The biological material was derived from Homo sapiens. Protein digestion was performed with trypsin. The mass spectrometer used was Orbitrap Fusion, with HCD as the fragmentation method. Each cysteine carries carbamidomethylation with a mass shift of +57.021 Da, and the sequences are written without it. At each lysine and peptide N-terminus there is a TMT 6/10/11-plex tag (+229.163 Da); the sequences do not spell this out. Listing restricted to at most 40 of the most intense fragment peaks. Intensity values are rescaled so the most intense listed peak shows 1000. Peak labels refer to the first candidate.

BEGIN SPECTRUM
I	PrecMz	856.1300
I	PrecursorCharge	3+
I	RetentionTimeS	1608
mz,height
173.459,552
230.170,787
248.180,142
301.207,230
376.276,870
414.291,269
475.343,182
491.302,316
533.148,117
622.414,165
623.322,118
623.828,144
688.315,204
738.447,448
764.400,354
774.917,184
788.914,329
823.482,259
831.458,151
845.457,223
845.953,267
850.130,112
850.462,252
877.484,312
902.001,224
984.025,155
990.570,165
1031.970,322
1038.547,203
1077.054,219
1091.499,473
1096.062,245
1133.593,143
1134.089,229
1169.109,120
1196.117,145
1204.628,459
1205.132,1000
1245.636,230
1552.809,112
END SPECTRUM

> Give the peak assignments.
376.276 = y1; 230.170 = cleaved tag; 1091.499 = b7; 738.447 = y9²⁺; 764.400 = y5; 788.914 = b9²⁺; 491.302 = y2; 877.484 = y6; 414.291 = b2; 845.953 = b10²⁺ isotope; 850.462 = precursor-NH3³⁺; 1096.062 = b15²⁺; 301.207 = b1; 1134.089 = y15²⁺ isotope; 902.001 = b11²⁺; 845.457 = b10²⁺; 1077.054 = y14²⁺; 1038.547 = b14²⁺; 990.570 = y7; 1133.593 = y15²⁺; 850.130 = precursor-H2O³⁺

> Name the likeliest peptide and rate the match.
ALWCSEDKQILSADDK
Probability correct: 0.99
Other contenders: nothing close

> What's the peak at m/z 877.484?
It is y6 at m/z 877.484: the last 6 residues (LSADDK), charge 1+.